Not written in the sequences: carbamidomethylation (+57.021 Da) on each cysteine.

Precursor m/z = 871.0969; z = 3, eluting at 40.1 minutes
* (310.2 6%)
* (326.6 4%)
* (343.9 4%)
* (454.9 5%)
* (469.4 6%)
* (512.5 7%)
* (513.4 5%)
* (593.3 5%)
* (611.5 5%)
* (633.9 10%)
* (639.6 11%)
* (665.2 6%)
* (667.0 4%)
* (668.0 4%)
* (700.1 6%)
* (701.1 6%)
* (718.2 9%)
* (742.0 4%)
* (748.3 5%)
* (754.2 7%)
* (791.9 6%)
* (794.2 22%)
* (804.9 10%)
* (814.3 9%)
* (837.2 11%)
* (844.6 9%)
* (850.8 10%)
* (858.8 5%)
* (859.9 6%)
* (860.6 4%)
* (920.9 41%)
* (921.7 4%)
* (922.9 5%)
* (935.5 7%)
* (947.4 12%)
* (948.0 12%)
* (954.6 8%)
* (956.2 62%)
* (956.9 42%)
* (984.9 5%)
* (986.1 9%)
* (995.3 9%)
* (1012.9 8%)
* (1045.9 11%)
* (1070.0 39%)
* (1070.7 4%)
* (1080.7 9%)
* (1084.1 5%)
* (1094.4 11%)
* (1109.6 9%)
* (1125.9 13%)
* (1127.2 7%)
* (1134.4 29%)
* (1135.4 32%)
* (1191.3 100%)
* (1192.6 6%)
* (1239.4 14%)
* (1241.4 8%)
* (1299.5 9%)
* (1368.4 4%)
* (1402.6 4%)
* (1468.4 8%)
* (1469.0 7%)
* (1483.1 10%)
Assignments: y6+ = 748.3 | y14++ = 814.3 | y16++ +NV = 920.9 | y17++ +A = 956.2 | y18++ +I = 1012.9 | y19++ +N = 1070.0 | y20++ +E = 1134.4 | y21++ +L = 1191.3 | y17-H2O++ = 947.4 | b19-H2O++ or b19-NH3++ = 1045.9
Likeliest peptide: TELENIANVESITFSSKDEELDK
Confidence: highly likely, 90%
Molecular formula: C111H179N27O45 | Monoisotopic mass: 2610.2548 Da | Error: +5.4 ppm | Share of listed intensity explained: 41% | Organism: Trichococcus patagoniensis | Measured neutral mass: 2610.269 Da

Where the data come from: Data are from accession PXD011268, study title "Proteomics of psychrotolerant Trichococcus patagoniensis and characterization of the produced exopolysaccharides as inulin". Organism: Trichococcus patagoniensis. Enzyme: trypsin. The instrument in this experiment was LTQ Orbitrap; ions were fragmented by CID. Expect fragment mass errors of up to 0.5 m/z.